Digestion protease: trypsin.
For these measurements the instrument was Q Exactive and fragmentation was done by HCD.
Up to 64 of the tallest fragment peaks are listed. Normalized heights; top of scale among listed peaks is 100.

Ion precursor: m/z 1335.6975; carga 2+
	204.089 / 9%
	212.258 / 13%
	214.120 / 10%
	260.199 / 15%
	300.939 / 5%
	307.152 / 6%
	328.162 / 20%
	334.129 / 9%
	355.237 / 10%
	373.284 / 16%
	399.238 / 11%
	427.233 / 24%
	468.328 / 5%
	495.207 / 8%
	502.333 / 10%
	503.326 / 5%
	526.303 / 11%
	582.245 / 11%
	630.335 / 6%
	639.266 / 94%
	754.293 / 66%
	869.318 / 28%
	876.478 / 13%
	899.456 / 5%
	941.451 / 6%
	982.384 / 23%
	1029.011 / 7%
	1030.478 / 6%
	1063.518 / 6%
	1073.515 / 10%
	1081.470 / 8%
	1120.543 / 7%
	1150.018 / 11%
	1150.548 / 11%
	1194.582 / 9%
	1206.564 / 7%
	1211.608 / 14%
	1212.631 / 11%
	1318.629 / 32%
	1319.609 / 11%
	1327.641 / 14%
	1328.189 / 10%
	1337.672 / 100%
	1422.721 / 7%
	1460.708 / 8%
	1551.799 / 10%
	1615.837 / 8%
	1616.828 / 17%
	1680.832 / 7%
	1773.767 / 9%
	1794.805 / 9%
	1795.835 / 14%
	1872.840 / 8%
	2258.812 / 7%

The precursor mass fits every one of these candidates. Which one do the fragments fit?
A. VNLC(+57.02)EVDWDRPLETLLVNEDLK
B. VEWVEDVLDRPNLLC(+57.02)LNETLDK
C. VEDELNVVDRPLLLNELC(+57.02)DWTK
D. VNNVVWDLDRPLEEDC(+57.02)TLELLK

Option D, VNNVVWDLDRPLEEDC(+57.02)TLELLK. Per candidate, the matched b and y ions number 2 for A, 0 for B, 0 for C and 11 for D.

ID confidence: very high
Explained peaks:
* 214.120 = b2
* 260.199 = y2
* 328.162 = b3
* 373.284 = y3
* 399.238 = a4
* 427.233 = b4
* 502.333 = y4
* 526.303 = b5
* 876.478 = y7
* 1120.543 = y9
* 1194.582 = b10-NH3
* 1211.608 = b10
* 1615.837 = y13